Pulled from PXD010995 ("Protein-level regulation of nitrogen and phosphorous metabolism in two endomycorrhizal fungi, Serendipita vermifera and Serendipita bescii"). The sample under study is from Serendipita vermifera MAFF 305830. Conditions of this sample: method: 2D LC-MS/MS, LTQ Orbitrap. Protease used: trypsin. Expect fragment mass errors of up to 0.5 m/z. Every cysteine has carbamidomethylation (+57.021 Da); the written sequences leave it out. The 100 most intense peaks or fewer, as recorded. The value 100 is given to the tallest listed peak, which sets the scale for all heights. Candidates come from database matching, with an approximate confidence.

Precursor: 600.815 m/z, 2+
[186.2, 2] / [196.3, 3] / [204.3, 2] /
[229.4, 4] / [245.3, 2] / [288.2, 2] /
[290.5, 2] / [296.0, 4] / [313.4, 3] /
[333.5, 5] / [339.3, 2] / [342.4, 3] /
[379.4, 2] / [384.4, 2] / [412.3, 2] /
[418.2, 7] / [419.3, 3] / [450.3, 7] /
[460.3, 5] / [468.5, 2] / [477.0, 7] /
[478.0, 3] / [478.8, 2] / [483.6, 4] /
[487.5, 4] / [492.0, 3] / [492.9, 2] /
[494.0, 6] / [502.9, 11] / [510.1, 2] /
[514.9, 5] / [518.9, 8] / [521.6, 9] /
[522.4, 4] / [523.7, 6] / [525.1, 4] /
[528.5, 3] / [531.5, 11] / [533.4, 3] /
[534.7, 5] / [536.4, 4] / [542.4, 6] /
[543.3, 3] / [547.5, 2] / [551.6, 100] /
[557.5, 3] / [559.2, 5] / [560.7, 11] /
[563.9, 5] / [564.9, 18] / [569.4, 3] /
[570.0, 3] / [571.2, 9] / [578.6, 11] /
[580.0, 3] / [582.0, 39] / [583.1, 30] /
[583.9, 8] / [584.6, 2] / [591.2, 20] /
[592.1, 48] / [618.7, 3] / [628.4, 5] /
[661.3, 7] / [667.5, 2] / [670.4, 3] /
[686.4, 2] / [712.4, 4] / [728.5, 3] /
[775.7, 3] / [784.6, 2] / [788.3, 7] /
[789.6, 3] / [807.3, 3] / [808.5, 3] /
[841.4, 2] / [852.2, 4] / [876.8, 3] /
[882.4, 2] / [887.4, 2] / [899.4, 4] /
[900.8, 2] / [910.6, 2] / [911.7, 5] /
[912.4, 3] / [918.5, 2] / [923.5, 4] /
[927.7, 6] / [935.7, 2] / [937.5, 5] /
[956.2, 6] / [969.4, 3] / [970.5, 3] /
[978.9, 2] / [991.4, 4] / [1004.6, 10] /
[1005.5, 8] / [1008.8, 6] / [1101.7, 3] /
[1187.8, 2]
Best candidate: VPSEQEIKDR
Probability correct: 0.90
Competing matches: none in contention
Modifications: none
Formula: C50H85N15O19
Monoisotopic mass: 1199.6146 Da
Share of listed intensity explained: 32%
Backbone bonds with an ion: 4 of 9
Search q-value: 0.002
Protein match: 5-methyltetrahydropteroyltriglutamate--homocysteine S-methyltransferase (M408DRAFT_67761, A0A0C3AYI7)
Protein positions: 708-717
Measured neutral mass: 1199.615 Da
Annotated peaks: 418.2 is y3, 419.3 is y3+i, 502.9 is y8^2, 531.5 is y4, 551.6 is y9^2, 592.1 is prec-H2O^2, 670.4 is b6, 1004.6 is y8, 1005.5 is y8+i, 1101.7 is y9